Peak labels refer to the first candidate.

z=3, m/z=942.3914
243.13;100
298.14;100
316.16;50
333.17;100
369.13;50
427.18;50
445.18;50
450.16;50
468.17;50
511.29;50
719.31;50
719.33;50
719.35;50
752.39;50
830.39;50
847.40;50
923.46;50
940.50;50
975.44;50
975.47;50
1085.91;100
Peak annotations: 243.13: int(LE), 298.14: b3-H2O, 333.17: y3, 427.18: b4-H2O, 445.18: b4, 719.31: y6, 752.39: b7, 975.44: y9, 1085.91: y20^2+
Best match: DSLEPLPAS[Phospho]DDEEGGEEGAQEQEADK (prob. 35%); or DS[Phospho]LEPLPASDDEEGGEEGAQEQEADK (prob. 20%); or something else (prob. 45%)
The site of the modification is ambiguous.
Neutral mass: 2824.152 Da

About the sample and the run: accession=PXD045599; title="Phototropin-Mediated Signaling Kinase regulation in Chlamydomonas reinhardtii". The biological source of the sample is Chlamydomonas reinhardtii. Proteins were cut into peptides with trypsin. Note that the instrument was TripleTOF 5600.